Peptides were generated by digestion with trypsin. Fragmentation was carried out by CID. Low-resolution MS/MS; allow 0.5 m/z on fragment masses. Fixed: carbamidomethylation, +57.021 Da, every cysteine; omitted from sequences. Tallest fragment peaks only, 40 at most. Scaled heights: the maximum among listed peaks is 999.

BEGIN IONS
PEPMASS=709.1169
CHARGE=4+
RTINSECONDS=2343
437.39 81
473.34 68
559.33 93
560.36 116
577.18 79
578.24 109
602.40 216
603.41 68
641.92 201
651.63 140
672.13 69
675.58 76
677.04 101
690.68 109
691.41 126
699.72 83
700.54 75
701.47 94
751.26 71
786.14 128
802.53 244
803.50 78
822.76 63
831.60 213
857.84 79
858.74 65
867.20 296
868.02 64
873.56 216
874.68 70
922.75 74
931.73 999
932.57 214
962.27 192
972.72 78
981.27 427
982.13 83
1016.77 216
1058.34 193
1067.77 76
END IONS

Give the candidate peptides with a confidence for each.
  EIGQRVLDRFSEACAEVATVETKPK: 99%

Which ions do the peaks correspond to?
m/z 437.39: y8++
m/z 473.34: y4+
m/z 602.40: y5+
m/z 603.41: y5+ iso1
m/z 641.92: y17+++
m/z 651.63: b11++
m/z 701.47: y6+
m/z 802.53: y7+
m/z 803.50: y7+ iso1
m/z 831.60: b14++
m/z 867.20: b15++
m/z 873.56: y8+
m/z 874.68: y8+ iso1
m/z 931.73: b16++
m/z 962.27: y17++
m/z 981.27: b17++
m/z 1016.77: b18++
m/z 1058.34: b19-H2O++

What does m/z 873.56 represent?
The annotation at m/z 873.56 is y8+, which stands for the last 8 residues (ATVETKPK), charge 1+.

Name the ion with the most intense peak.
It is b16++ at m/z 931.73: the first 16 residues (EIGQRVLDRFSEACAE), charge 2+.

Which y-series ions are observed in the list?
y4, y5, y6, y7, y8 and y17.